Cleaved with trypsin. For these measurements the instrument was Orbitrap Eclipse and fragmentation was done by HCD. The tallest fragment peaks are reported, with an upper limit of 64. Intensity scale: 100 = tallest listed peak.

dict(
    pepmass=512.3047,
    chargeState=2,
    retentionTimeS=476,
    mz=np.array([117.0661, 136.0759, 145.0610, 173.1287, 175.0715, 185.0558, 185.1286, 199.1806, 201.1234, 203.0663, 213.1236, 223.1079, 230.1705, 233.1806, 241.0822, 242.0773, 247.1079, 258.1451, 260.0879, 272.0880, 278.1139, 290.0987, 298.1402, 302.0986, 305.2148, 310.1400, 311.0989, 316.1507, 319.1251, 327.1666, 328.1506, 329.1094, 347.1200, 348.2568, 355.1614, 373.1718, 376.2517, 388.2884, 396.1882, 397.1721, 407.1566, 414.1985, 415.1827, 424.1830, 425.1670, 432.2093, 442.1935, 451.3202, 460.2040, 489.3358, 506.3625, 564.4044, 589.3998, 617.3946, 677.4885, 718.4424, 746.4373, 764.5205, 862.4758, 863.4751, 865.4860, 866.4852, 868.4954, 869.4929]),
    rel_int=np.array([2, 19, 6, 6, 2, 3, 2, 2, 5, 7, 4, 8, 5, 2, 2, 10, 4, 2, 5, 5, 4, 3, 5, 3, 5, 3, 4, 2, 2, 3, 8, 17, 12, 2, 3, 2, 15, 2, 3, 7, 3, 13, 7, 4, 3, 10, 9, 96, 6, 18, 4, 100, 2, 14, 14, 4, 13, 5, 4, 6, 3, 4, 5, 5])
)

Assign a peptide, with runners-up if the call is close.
{"GSDSLIK(+304.21)": "95%"}

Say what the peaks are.
m/z 117.0661: a2
m/z 145.0610: b2
m/z 173.1287: internal-SL-CO
m/z 175.0715: internal-SD-CO
m/z 185.0558: internal-SD-H2O
m/z 201.1234: internal-SL
m/z 203.0663: internal-SD
m/z 242.0773: b3-H2O
m/z 260.0879: b3
m/z 272.0880: internal-SDS-H2O
m/z 290.0987: internal-SDS
m/z 298.1402: internal-DSL-H2O
m/z 305.2148: cleaved tag
m/z 316.1507: internal-DSL
m/z 319.1251: a4
m/z 329.1094: b4-H2O
m/z 347.1200: b4
m/z 432.2093: a5
m/z 442.1935: b5-H2O
m/z 451.3202: y1
m/z 460.2040: b5
m/z 564.4044: y2
m/z 677.4885: y3
m/z 764.5205: y4

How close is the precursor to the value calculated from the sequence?
The calculated value is m/z 512.3039, and the resulting error is +1.5 ppm.